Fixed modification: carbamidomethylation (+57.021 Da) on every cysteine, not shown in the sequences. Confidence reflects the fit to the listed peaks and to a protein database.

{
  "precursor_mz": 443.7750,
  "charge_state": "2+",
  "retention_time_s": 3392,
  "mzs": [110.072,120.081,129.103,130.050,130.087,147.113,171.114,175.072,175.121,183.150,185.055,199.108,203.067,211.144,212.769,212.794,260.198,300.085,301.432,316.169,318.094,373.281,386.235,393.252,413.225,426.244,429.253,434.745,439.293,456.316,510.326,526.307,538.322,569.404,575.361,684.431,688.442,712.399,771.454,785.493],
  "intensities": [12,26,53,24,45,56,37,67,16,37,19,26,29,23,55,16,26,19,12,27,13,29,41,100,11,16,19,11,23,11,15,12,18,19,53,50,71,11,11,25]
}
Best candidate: TPLMAILK (firm, 99%)
Modifications: none | Chemical formula: C41H75N9O10S | Calculated monoisotopic mass: 885.5358 Da | Intensity explained: 50% | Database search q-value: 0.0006 | Source protein: Inactive all-trans-retinol 13,14-reductase-like (si:ch1073-13h15.3, A0AC58GWQ9) | Position in protein: 200-207 | Organism: Danio rerio | Neutral mass: 885.535 Da | Residues the ladder does not order: M4-A5
Fragment ions:
y1 147.113
y2 260.198
y3 373.281
y5 575.361
y6 688.442
y7 785.493
y7^2 393.252
b2 199.108
y1-H2O 129.103
y1-NH3 130.087
a2 171.114
internal-LMA 316.169
internal-PLMA 413.225
internal-LMAI 429.253
internal-PLMAI 526.307

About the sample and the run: The sample is from Danio rerio. Recorded for this sample: material: gastrointestinal tract. Protease for the digest: trypsin. Data were collected with HCD fragmentation on Q Exactive HF.